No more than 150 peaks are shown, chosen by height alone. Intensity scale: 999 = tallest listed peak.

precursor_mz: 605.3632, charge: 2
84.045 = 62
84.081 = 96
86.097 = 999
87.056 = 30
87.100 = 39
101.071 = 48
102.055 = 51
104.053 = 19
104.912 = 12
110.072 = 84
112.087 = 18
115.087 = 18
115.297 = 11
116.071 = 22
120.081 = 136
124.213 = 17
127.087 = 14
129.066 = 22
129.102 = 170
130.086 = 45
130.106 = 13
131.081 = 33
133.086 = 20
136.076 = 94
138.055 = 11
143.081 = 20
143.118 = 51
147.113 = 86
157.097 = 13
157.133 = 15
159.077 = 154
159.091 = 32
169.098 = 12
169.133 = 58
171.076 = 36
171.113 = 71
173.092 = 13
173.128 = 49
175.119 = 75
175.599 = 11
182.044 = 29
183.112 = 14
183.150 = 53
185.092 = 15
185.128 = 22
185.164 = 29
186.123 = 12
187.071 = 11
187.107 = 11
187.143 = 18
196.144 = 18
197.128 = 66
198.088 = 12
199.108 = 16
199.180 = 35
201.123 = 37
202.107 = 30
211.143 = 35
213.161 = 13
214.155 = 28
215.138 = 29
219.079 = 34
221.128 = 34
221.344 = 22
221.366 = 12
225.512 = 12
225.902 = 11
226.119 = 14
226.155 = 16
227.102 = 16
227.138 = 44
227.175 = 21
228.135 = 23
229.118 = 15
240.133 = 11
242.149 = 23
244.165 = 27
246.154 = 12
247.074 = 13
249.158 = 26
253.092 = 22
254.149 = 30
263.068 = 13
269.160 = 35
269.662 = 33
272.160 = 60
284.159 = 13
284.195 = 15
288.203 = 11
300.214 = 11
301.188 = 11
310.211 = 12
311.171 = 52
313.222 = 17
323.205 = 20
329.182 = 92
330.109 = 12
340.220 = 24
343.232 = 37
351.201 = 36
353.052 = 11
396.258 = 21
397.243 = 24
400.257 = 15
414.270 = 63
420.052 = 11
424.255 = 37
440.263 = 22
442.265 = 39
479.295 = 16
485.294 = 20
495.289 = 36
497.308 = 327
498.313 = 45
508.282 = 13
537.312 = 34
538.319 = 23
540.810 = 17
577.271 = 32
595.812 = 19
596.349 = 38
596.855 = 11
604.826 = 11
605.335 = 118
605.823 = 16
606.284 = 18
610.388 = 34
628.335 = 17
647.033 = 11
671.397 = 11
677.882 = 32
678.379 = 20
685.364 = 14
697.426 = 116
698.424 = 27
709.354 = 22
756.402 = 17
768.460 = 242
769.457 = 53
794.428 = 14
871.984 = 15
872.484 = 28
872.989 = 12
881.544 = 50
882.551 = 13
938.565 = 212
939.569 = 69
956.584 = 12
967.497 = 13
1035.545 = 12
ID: TGLGLASLPGPVK
Certainty: confident
Modifications: none
Elemental formula: C55H96N14O16
Monoisotopic mass: 1208.7129 Da
Mass error: -0.8 ppm
Matched intensity: 61%
Backbone bonds with an ion: 10 of 12
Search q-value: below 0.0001
Protein match: SURP and G-patch domain-containing protein 1 (SUGP1, Q8IWZ8)
Taxon: Homo sapiens
Neutral mass: 1208.712 Da
Order not fixed by the main ion series: T1-G2, P11-V12
Fragment ions:
y1 147.113
y3 343.232
y4 400.257
y5 497.308
y6 610.388
y7 697.426
y8 768.460
y9 881.544
y10 938.565
b2 159.077
b3 272.160
b4 329.182
b5 442.265
y1-H2O 129.102
y1-NH3 130.086
b3-H2O 254.149
b4-H2O 311.171
b5-H2O 424.255
b6-H2O 495.289
a2 131.081
a3 244.165
a4 301.188
a5 414.270
internal GL-CO 143.118
internal LA-CO 157.133
internal PV-CO 169.133
internal GL 171.113
internal SL-CO 173.128
internal SL-H2O 183.112
internal LP-CO 183.150
internal LA 185.128
internal PV 197.128
internal SL 201.123
internal LP 211.143
internal GLG 228.135
internal GLA 242.149
internal LGL 284.195
internal PGPV 351.201
imm. K-NH3 84.081
imm. L/I 86.097
imm. L/I isotope 87.100
y1-H2O isotope 130.106
y5 isotope 498.313
y7 isotope 698.424
y8 isotope 769.457
y9 isotope 882.551
y10 isotope 939.569

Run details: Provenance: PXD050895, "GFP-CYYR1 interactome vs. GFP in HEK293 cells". Source species: Homo sapiens. Experimental condition: strain: HEK293; material: cell lysate; extract: GFP-Trap affinity pull-down. The protease used was trypsin. Spectra were recorded on Q Exactive HF-X using HCD fragmentation.